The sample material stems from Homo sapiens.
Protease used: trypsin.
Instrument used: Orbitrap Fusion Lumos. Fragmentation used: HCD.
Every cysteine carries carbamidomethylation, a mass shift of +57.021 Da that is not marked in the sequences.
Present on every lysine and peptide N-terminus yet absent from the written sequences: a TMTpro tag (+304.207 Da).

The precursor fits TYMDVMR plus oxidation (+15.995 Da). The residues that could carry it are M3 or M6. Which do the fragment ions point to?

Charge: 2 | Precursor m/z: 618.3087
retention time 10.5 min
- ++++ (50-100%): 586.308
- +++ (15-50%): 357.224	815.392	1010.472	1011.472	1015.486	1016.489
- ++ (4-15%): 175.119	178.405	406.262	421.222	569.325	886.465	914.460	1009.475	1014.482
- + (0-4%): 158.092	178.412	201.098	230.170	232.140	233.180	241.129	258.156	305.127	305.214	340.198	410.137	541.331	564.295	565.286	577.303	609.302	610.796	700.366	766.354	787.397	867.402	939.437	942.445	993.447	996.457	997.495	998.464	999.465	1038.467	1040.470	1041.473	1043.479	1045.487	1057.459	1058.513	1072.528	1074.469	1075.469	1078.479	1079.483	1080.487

ion(s): y3 at 421.222, b4 at 815.392 and b5 at 914.460 | fits: M6 | does not fit: M3. The site is M6, and the peptide is written TYMDVM[Oxidation]R.

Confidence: 0.99
Peak assignments: 175.119 (y1); 421.222 (y3); 406.262 (b1); 569.325 (b2); 700.366 (b3); 815.392 (b4); 914.460 (b5); 158.092 (y1-NH3); 258.156 (y2-CH4SO); 305.127 (y2-NH3); 357.224 (y3-CH4SO); 766.354 (y6-CH4SO); 997.495 (b6-CH4SO); 1043.479 (b6-H2O); 541.331 (a2); 787.397 (a4); 886.465 (a5); 586.308 (parent-CH4SO++); 609.302 (parent-H2O++); 305.214 (cleaved tag)